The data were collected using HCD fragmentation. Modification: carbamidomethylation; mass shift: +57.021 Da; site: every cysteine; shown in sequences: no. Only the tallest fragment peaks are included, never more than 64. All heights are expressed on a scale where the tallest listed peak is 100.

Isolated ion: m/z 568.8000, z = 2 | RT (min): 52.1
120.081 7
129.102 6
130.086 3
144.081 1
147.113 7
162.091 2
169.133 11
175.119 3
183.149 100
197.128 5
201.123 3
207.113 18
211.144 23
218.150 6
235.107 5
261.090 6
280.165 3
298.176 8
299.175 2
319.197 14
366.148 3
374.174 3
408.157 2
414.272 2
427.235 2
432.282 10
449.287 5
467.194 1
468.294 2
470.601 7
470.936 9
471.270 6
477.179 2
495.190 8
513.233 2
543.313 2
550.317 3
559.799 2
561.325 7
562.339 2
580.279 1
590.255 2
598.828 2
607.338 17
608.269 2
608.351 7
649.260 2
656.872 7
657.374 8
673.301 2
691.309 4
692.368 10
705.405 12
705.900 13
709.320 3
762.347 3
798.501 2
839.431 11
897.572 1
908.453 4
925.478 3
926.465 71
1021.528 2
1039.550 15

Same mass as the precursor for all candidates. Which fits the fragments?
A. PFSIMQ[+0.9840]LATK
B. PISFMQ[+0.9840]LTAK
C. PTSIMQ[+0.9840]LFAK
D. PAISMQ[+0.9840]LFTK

B; PISFMQ[+0.9840]LTAK. Matched ions (b and y): 6 for A, 11 for B, 4 for C and 2 for D.

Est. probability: 90%
Ions assigned:
147.11: y1+ +K
218.15: y2+ +A
319.20: y3+ +T
432.28: y4+ +L
561.33: y5+ +Q[+0.9840]
692.37: y6+ +M
839.43: y7+ +F
926.47: y8+ +S
1039.55: y9+ +I
211.14: b2+ +PI
298.18: b3+ +S
129.10: y1-H2O+
130.09: y1-NH3+
201.12: y2-NH3+
414.27: y4-H2O+
543.31: y5-H2O+
908.45: y8-H2O+
280.17: b3-H2O+
427.24: b4-H2O+
183.15: a2+
559.80: prec-H2O++
207.11: internal SF-CO
235.11: internal SF
261.09: internal MQ[+0.9840]
366.15: internal SFM
374.17: internal MQ[+0.9840]L
408.16: internal FMQ[+0.9840]
495.19: internal SFMQ[+0.9840]
120.08: imm. F